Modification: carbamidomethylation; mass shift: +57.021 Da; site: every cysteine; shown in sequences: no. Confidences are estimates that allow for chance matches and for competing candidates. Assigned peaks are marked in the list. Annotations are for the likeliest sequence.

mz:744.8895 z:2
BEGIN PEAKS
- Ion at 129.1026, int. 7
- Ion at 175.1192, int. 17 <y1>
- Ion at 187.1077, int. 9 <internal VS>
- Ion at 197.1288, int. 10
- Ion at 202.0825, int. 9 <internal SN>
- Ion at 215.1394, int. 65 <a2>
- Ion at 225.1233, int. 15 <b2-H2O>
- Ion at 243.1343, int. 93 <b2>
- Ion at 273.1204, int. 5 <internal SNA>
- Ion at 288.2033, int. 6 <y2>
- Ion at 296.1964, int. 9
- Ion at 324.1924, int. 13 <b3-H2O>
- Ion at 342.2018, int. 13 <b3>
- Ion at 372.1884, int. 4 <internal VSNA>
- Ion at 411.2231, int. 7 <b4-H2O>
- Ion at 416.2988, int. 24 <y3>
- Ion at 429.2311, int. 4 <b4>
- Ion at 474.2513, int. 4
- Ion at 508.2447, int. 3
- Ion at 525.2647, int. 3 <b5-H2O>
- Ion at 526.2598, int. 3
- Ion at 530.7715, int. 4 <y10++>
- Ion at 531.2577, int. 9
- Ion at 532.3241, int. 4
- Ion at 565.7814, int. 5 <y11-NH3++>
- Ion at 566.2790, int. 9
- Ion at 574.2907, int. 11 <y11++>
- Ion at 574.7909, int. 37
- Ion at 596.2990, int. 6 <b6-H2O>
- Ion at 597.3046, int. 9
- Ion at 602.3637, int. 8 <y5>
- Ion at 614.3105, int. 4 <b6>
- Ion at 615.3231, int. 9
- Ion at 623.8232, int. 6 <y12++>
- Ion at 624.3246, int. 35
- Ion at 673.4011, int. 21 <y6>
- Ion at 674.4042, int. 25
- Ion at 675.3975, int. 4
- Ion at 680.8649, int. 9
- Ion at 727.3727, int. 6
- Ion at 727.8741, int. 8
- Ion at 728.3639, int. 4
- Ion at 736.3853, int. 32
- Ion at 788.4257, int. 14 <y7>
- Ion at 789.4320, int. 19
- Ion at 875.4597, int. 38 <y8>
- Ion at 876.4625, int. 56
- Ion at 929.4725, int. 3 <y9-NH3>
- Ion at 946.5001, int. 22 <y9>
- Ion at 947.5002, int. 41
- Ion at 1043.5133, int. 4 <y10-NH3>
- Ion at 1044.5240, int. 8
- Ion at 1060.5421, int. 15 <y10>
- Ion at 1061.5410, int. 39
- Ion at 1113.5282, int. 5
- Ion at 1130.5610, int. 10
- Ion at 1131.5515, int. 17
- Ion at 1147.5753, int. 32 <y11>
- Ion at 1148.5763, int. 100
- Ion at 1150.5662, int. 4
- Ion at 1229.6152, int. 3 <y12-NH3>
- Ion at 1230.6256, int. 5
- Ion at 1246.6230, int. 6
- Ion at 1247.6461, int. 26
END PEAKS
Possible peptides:
- ELVSNASDAADKLR | 99%
Monoisotopic mass: 1487.7580 Da
Mass error: +4.3 ppm
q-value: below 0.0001
Order not fixed by the main ion series: E1-L2, A10-D11

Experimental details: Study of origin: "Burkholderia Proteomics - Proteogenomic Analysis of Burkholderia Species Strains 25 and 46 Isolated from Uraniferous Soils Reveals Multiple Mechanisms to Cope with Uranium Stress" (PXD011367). Biological source: Burkholderia sp. H5.7(2011). Experimental condition: strain: SRS-46; genome: SAMN08567954; material: cells; treatment: untreated (no uranium); dose: 0 µM uranium; time: 1 day; medium: 4 M medium with 0.04% yeast extract. Protease: trypsin. Analysis was carried out on Q Exactive.